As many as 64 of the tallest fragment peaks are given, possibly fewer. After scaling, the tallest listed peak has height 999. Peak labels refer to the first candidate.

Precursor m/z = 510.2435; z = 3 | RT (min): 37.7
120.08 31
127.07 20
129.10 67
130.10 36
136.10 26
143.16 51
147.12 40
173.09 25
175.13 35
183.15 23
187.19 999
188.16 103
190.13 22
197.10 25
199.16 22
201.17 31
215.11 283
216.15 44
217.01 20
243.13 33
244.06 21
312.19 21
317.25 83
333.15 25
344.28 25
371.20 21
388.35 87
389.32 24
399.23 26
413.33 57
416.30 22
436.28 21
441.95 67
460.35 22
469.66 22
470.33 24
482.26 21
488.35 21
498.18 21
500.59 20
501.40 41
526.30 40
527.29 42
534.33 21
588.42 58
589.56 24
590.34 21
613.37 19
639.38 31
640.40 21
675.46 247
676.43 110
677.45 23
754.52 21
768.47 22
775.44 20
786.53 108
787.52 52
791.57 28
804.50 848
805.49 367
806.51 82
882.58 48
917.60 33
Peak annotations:
ion	m/z
b7(2+)	388.35
y8(2+)	441.95
y8	882.58
y4	526.30
y1	175.13
y5	639.38
b1	173.09
b2	333.15
y2	312.19
y6	754.52
b4	534.33
b7	775.44
Possible peptides: {"[Carbamidomethyl]-DC[Carbamidomethyl]NSLGADIITHR": "35%"}

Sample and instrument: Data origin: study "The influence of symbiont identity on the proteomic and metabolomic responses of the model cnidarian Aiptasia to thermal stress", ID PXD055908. Origin (species): Exaiptasia diaphana. Sample conditions: material: host tissue fraction (symbionts removed). Proteins were subjected to digestion with trypsin. Instrument: Orbitrap Fusion Lumos (fragmentation by HCD). MS2 resolution: low (0.5 m/z tolerance).